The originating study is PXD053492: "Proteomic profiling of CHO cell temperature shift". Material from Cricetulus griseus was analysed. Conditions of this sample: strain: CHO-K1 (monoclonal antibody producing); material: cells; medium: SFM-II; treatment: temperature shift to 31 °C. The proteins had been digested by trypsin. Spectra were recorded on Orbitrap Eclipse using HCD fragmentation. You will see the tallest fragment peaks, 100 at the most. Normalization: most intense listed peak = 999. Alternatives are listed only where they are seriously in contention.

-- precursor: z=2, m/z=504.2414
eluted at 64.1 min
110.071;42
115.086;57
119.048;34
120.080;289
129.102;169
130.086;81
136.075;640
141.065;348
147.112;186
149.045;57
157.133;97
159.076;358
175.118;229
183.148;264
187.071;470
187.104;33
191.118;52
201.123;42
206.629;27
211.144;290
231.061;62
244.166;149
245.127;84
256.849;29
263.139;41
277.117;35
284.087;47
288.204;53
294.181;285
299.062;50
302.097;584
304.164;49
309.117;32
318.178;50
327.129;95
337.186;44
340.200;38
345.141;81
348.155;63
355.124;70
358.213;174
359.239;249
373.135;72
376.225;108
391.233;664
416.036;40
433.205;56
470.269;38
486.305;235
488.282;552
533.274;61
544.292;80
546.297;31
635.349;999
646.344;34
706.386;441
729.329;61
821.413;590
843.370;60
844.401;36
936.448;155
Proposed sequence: ADDAFEALR
Conf.: 99%
Could also be: nothing close
Theoretical neutral mass: 1006.4720 Da
Residues whose order the peaks leave open: none
Ion assignments:
- immonium F, 120.080
- a_2, 159.076
- y_1, 175.118
- b_2, 187.071
- int(DD), 231.061
- int(FE), 277.117
- b_3-H2O, 284.087
- y_2, 288.204
- b_3, 302.097
- y_5²⁺, 318.178
- a_4, 345.141
- int(AFE), 348.155
- b_4-H2O, 355.124
- y_3, 359.239
- b_4, 373.135
- y_4-H2O, 470.269
- y_4, 488.282
- y_5, 635.349
- y_6, 706.386
- y_7, 821.413
- y_8, 936.448